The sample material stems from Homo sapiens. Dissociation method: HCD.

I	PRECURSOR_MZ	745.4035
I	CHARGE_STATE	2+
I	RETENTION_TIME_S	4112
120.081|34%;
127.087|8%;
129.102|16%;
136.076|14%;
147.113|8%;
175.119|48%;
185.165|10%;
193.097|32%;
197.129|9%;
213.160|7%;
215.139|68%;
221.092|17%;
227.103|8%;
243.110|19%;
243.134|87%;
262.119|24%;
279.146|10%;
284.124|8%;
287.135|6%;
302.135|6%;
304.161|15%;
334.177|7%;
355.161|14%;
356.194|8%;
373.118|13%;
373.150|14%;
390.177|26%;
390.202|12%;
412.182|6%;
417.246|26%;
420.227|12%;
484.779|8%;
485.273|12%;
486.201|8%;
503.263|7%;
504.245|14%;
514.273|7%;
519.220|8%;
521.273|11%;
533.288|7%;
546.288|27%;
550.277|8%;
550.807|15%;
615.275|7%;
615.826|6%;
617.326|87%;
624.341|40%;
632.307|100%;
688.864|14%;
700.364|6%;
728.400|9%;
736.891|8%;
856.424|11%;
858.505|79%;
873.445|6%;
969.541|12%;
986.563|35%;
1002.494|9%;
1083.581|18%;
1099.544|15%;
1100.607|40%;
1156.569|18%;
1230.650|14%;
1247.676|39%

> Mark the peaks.
y1 +R = 175.119 | y2 +E = 304.161 | y3 +I = 417.246 | y4 +E = 546.288 | y5 +A = 617.326 | y7 +IK = 858.505 | y8 +Q = 986.563 | y9 +N = 1100.607 | y9++ = 550.807 | y10 +F = 1247.676 | y10++ = 624.341 | y11++ +E = 688.864 | b2 +LE = 243.134 | b3 +F = 390.202 | b4 +N = 504.245 | b5 +Q = 632.307 | y2-NH3 = 287.135 | y6-NH3 = 728.400 | y8-NH3 = 969.541 | y8-H2O++ = 484.779 | y8-NH3++ = 485.273 | y9-NH3 = 1083.581 | y10-NH3 = 1230.650 | y10-NH3++ = 615.826 | b5-NH3 = 615.275 | a2 = 215.139 | prec-NH3++ = 736.891 | internal-NQ = 243.110 | internal-FN = 262.119 | internal-NQI = 356.194 | internal-FNQ = 390.177 | internal-FNQI = 503.263 | internal-EFNQ = 519.220 | imm F = 120.081

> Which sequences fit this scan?
LEFNQIKAEIER 0.99

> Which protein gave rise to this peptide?
Myosin-6 (MYH6, P13533), residues 1565 to 1576; it is shared, with other genes numbering 1.

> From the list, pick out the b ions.
b2, b3, b4 and b5.

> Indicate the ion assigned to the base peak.
m/z 632.307: b5, the first 5 residues (LEFNQ), charge 1+.